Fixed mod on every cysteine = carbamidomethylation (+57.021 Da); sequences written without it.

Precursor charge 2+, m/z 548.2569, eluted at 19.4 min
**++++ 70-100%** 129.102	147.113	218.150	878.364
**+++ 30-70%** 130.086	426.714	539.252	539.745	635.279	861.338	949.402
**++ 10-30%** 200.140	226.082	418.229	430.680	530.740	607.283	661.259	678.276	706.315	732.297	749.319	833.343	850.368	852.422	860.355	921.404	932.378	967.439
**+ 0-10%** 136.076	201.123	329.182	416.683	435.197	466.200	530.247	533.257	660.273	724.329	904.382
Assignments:
147.113 y1
218.150 y2
418.229 y4
533.257 y5
852.422 y7
426.714 y7++
967.439 y8
749.319 b6
878.364 b7
949.402 b8
129.102 y1-H2O
130.086 y1-NH3
200.140 y2-H2O
201.123 y2-NH3
329.182 y3-H2O
226.082 b2-H2O
660.273 b5-H2O
661.259 b5-NH3
732.297 b6-NH3
860.355 b7-H2O
861.338 b7-NH3
430.680 b7-H2O++
932.378 b8-NH3
466.200 b8-H2O++
850.368 a7
921.404 a8
539.252 prec-H2O++
539.745 prec-NH3++
435.197 int DYR
136.076 immonium Y
Possible identities: {"QDYRDAEAK": "99%"}
Elemental formula: C45H70N14O18; Calculated mass: 1094.4993 Da; Error: -0.0 ppm; Share of listed intensity explained: 86%; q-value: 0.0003; From protein: Ataxin-2-like protein (LOC113495904, A0A7E5VQT9); Taxon: Trichoplusia ni; Precursor neutral mass: 1094.499 Da; Termini: one end was not made by the enzyme; Stretches of unproven order: Y3-R4

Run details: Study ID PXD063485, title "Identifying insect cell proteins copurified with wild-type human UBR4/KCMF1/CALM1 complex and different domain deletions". The specimen is from Trichoplusia ni. Recorded for this sample: strain: High Five cells; material: purified recombinant human UBR4/KCMF1/CALM1 complex with copurified insect proteins; extract: HisTrap affinity and size-exclusion purification. Enzyme used for proteolysis: trypsin. Mass spectrometer: Orbitrap Exploris 480. Fragmentation method: HCD.